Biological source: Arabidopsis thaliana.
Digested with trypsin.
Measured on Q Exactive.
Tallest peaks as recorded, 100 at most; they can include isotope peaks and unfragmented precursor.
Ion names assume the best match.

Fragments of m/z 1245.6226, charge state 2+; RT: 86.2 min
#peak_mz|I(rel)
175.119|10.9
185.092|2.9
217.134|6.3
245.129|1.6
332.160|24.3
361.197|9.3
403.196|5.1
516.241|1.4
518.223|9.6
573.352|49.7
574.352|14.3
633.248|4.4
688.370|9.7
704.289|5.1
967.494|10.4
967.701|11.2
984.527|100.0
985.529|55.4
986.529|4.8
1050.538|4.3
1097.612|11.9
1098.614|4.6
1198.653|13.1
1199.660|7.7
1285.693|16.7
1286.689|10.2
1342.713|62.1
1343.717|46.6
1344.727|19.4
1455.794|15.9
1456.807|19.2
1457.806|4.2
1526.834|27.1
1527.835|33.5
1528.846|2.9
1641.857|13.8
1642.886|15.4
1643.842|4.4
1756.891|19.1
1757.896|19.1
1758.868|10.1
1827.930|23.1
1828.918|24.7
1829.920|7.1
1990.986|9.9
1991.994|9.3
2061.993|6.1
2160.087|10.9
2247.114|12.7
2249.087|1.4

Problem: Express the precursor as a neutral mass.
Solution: It comes to 2489.231 Da, via (m/z − 1.00728) × 2.

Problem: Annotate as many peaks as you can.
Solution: 175.119 is y1 +R; 361.197 is y2 +W; 573.352 is y4 +LV; 688.370 is y5 +D; 984.527 is y8 +PQA; 1097.612 is y9 +I; 1198.653 is y10 +T; 1285.693 is y11 +S; 1342.713 is y12 +G; 1455.794 is y13 +L; 1526.834 is y14 +A; 1641.857 is y15 +D; 1756.891 is y16 +D; 1827.930 is y17 +A; 1990.986 is y18 +Y; 245.129 is b2 +FP; 332.160 is b3 +S; 967.494 is y8-NH3; 217.134 is a2; 185.092 is internal-PS; 403.196 is internal-PAYA; 518.223 is internal-PAYAD; 633.248 is internal-PAYADD; 574.352 is y4 13C; 985.529 is y8 13C; 986.529 is y8 13C2; 1098.614 is y9 13C; 1199.660 is y10 13C; 1286.689 is y11 13C; 1343.717 is y12 13C; 1344.727 is y12 13C2; 1456.807 is y13 13C; 1457.806 is y13 13C2; 1527.835 is y14 13C; 1528.846 is y14 13C2; 1757.896 is y16 13C; 1828.918 is y17 13C; 1829.920 is y17 13C2; 1991.994 is y18 13C

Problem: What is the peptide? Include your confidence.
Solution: FPSPAYADDALGSTIPQADLVWR
Confidence in the match: 99%
Alternatives: none close

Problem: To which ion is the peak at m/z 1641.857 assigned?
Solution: m/z 1641.857, ion y15, the last 15 residues (DALGSTIPQADLVWR), charge 1+.

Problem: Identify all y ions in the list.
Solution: y1, y2, y4, y5, y8, y9, y10, y11, y12, y13, y14, y15, y16, y17 and y18.